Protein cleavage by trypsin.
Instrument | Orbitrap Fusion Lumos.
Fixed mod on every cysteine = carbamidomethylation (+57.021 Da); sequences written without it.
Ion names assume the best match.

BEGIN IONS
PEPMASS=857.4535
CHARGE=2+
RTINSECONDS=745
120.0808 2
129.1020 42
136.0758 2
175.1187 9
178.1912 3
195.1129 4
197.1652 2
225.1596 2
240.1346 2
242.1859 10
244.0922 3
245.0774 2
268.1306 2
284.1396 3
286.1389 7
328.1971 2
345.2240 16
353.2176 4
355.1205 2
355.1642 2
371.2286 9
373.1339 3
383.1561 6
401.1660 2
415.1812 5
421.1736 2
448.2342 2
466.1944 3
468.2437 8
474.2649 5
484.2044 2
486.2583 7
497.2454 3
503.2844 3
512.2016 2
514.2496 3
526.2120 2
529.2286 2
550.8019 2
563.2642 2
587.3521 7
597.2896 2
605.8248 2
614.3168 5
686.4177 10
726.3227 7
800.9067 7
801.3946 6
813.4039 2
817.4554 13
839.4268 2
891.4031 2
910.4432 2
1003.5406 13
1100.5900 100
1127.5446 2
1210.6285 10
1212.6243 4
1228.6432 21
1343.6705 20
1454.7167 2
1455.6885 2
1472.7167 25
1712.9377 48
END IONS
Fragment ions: 175.1187 = y1, 345.2240 = y3, 474.2649 = y4, 587.3521 = y5, 686.4177 = y6, 817.4554 = y7, 1003.5406 = y8, 1100.5900 = y9, 550.8019 = y9^2+, 1228.6432 = y10, 1343.6705 = y11, 1472.7167 = y12, 800.9067 = y13^2+, 242.1859 = b2, 371.2286 = b3, 486.2583 = b4, 614.3168 = b5, 1127.5446 = b9, 328.1971 = y3-NH3, 1210.6285 = y10-H2O, 605.8248 = y10-H2O^2+, 1454.7167 = y12-H2O, 1455.6885 = y12-NH3, 225.1596 = b2-NH3, 353.2176 = b3-H2O, 468.2437 = b4-H2O, 597.2896 = b5-NH3, 244.0922 = int(DQ), 245.0774 = int(ED), 284.1396 = int(PW), 373.1339 = int(EDQ), 415.1812 = int(PWM), 514.2496 = int(PWMV)
Possible sequences: {"LKEDQPWMVIEGIR": "99%"}
Mods: none; Formula: C77H124N20O22S; Theoretical neutral mass: 1712.8920 Da; Precursor mass error: +0.3 ppm; Bond coverage: 12 of 13; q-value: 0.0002; Precursor neutral mass: 1712.892 Da; Residues whose order the peaks leave open: G12-I13